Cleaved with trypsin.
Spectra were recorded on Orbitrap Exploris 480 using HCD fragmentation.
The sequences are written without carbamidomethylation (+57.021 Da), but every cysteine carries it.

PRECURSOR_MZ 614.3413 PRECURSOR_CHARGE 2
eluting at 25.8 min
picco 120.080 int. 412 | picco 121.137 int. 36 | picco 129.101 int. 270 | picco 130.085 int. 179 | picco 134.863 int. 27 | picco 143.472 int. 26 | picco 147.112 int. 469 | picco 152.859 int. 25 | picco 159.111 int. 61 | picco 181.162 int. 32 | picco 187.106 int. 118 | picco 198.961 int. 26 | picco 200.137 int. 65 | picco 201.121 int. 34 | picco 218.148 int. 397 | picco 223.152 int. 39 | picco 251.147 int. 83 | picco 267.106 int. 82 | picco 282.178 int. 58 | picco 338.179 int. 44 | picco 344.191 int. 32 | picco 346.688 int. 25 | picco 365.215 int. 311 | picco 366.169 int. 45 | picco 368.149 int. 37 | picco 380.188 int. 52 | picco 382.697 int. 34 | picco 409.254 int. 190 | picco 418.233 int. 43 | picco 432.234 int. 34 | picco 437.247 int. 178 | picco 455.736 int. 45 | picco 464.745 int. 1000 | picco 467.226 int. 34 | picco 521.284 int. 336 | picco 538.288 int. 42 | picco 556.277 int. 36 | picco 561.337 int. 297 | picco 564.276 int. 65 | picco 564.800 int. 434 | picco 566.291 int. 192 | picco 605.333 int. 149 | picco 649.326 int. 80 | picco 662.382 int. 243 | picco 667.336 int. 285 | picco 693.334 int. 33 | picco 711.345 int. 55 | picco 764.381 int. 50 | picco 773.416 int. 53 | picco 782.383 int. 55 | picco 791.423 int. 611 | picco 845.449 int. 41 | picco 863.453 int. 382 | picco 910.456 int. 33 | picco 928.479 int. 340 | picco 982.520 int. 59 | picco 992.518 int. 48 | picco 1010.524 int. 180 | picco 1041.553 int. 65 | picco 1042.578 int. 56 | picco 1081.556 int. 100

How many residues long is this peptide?
The peptide has 11 residues.

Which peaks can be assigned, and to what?
y1 +K (147.112) | y2 +A (218.148) | y3 +F (365.215) | y5 +PV (561.337) | y6 +T (662.382) | y7 +E (791.423) | y8 +H (928.479) | y8^2 (464.745) | y9 +L (1041.553) | y9^2 (521.284) | y10^2 +S (564.800) | b2 +VS (187.106) | b4 +LH (437.247) | b5 +E (566.291) | b6 +T (667.336) | b7 +P (764.381) | b7^2 (382.697) | b8 +V (863.453) | b8^2 (432.234) | b9 +F (1010.524) | b10 +A (1081.556) | y1-H2O (129.101) | y1-NH3 (130.085) | y2-H2O (200.137) | y2-NH3 (201.121) | y7-H2O (773.416) | y8-H2O^2 (455.736) | b3-H2O (282.178) | b6-H2O (649.326) | b8-H2O (845.449) | b9-H2O (992.518) | a2 (159.111) | a4 (409.254) | p-H2O^2 (605.333) | int LH-CO (223.152) | int LH (251.147) | int HE (267.106) | int SLH (338.179) | int PVF (344.191) | int LHE (380.188) | immonium F (120.080)

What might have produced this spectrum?
VSLHETPVFAK (0.99)

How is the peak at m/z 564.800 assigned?
m/z 564.800 is due to y10^2, that is, the last 10 residues (SLHETPVFAK), charge 2+.